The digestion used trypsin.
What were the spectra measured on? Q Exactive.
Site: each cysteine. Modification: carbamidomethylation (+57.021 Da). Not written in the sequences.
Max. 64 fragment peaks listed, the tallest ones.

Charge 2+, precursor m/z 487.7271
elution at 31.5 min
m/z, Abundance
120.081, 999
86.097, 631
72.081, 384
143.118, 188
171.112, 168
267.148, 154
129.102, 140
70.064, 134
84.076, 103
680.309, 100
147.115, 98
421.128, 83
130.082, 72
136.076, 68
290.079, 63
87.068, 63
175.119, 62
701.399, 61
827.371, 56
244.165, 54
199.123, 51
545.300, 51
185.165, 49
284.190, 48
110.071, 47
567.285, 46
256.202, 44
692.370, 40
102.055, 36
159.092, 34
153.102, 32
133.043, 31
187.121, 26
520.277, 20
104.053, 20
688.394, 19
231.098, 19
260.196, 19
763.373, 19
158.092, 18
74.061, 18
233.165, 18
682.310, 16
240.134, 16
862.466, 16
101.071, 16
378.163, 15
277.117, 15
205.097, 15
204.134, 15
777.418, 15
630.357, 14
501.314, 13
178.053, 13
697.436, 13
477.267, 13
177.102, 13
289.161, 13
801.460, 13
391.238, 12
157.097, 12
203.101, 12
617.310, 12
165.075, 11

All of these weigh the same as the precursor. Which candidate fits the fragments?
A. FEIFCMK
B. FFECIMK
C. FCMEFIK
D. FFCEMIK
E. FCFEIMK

Which one? D, FFCEMIK.

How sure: firm, 99%
Explained peaks:
- Imm-F, 120.081
- Imm-L/I, 86.097
- a2, 267.148
- y1-H2O, 129.102
- y5, 680.309
- y1, 147.115
- int. CE, 290.079
- y6, 827.371
- Imm-E, 102.055
- Imm-C(cam), 133.043
- y4, 520.277
- Imm-M, 104.053
- y2, 260.196
- y3, 391.238